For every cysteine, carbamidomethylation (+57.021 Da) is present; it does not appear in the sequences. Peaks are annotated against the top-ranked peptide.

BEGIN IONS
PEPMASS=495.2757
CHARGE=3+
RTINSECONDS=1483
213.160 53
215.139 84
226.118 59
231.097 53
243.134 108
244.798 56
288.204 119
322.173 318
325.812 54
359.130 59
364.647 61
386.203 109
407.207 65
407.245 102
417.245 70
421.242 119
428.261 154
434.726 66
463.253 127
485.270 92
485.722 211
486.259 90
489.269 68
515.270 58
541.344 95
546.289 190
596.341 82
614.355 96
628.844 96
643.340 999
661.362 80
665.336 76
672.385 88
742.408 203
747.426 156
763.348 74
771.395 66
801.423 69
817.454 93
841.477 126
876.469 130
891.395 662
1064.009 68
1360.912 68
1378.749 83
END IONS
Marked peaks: 215.139 is internal EL-CO; 243.134 is internal EL; 288.204 is y2; 322.173 is y5++; 417.245 is y3; 421.242 is b8++; 485.270 is b5; 486.259 is internal VKEE; 489.269 is parent-H2O+++; 546.289 is y4; 628.844 is y10++; 643.340 is y5; 742.408 is b7; 841.477 is b8
Interpretation: GAVKEEKVPEELR (99%)
Modified residues: none
Calculated mass: 1482.8042 Da
Source protein: Ubiquitin conjugating enzyme-like protein (CTHT_0066150, G0SGF6)
Protein positions: 183-195
Organism: Chaetomium thermophilum
Probably co-isolated: FRHDKEMLVGPR, charge 3, m/z 495.60; its peaks: 428.261 is y4; 541.344 is y5; 672.385 is y6; 801.423 is y7

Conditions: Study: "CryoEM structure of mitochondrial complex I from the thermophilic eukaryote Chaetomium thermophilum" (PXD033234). The sample comes from Thermochaetoides thermophila. Experimental condition: material: purified mitochondrial complex I. Proteolytic enzyme: trypsin. How were the spectra acquired? On Orbitrap Fusion Lumos, using HCD.